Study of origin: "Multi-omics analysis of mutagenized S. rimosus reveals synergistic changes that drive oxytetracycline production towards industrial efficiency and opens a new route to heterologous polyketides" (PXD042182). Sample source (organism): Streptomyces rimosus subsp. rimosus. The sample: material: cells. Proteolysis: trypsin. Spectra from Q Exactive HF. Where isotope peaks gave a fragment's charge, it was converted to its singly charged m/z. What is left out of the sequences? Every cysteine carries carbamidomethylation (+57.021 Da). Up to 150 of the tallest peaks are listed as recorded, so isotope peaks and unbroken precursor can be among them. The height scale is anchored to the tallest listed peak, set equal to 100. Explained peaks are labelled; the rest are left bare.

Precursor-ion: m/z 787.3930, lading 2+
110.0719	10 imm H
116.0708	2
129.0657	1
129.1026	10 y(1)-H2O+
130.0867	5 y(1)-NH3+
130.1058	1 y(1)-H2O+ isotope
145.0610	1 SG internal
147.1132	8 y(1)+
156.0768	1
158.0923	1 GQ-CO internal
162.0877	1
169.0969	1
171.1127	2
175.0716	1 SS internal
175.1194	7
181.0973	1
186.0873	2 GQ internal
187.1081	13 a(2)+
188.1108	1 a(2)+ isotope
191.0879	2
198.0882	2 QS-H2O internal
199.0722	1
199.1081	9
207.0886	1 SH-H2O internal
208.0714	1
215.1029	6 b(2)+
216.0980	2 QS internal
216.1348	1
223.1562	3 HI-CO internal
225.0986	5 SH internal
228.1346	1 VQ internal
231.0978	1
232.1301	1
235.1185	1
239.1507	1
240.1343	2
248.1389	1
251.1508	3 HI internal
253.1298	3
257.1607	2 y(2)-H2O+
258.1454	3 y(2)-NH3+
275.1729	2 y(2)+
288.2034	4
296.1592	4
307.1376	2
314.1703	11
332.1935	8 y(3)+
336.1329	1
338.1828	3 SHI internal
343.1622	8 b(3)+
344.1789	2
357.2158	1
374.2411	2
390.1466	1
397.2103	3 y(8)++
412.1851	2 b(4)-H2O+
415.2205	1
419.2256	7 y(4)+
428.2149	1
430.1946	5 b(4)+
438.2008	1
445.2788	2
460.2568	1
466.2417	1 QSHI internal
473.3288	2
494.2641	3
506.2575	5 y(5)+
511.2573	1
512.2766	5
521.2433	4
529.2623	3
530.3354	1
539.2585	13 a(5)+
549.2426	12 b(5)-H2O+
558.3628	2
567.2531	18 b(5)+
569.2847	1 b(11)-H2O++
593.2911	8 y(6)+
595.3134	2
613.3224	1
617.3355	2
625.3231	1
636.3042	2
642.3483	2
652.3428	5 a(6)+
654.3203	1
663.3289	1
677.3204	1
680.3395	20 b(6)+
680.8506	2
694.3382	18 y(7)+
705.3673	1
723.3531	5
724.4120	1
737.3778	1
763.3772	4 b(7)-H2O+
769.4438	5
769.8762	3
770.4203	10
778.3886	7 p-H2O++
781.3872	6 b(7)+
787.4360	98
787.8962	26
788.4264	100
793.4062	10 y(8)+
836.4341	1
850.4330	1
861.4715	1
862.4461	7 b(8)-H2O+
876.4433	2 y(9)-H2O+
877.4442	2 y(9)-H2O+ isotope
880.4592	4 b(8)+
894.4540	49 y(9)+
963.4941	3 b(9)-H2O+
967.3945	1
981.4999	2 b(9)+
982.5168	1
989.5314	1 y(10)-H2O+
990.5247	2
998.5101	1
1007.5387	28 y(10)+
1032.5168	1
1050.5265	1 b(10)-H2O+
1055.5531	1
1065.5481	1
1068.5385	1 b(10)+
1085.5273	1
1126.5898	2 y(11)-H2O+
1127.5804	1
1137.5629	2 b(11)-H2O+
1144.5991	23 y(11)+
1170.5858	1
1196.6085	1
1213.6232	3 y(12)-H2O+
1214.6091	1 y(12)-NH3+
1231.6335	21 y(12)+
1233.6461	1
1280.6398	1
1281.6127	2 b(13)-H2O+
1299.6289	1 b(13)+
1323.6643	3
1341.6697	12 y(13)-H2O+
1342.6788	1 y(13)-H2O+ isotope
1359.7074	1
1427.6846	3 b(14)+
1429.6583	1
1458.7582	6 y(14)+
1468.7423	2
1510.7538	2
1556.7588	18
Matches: {"DVQSHITVTSSSGQK": 0.99}
PTMs: none | Monoisotopic mass: 1572.7744 Da | Matched intensity: 51% | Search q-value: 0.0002 | Protein match: L,D-transpeptidase LppS (lppS6, A0ABY3Z6Q7) | Protein positions: 189-203 | Protein's organism: Streptomyces rimosus | Measured neutral mass: 1572.771 Da | Order taken from the database: none